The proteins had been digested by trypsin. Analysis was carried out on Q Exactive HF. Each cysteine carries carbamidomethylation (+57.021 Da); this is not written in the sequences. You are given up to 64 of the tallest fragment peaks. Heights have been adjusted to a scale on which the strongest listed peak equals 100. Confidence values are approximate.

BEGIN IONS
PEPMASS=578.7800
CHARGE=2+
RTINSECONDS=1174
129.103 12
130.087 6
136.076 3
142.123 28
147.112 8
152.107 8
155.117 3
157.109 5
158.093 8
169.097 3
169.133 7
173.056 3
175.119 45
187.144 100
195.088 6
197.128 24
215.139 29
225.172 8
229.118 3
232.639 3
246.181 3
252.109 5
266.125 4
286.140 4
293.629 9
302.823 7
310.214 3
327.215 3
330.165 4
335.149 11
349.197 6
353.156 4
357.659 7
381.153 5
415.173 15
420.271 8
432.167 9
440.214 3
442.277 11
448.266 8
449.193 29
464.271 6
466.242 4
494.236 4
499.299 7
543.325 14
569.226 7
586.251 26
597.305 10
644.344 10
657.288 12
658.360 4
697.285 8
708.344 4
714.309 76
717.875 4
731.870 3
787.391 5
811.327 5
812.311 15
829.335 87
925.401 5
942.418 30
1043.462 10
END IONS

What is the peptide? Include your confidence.
* ITIN(deam)GAHNCR | very strong, 99%

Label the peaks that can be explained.
y1-H2O+ at 157.109, y1-NH3+ at 158.093, int N(deam)G at 173.056, y1+ at 175.119, a2+ at 187.144, b2-H2O+ at 197.128, b2+ at 215.139, int IN(deam) at 229.118, int HN at 252.109, int GAH at 266.125, int IN(deam)G at 286.140, b3-H2O+ at 310.214, int TIN(deam) at 330.165, y2+ at 335.149, y6++ at 357.659, int N(deam)GAH at 381.153, y7++ at 415.173, y3-NH3+ at 432.167, y3+ at 449.193, y4-NH3+ at 569.226, y4+ at 586.251, y5+ at 657.288, y6-NH3+ at 697.285, y6+ at 714.309, y7-NH3+ at 812.311, y7+ at 829.335, y8-NH3+ at 925.401, y8+ at 942.418, y9+ at 1043.462

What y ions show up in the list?
y1, y2, y3, y4, y5, y6, y7, y8 and y9.

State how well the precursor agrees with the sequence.
That is an error of 0.0 ppm, since the calculated m/z is 578.7800.

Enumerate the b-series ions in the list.
b2.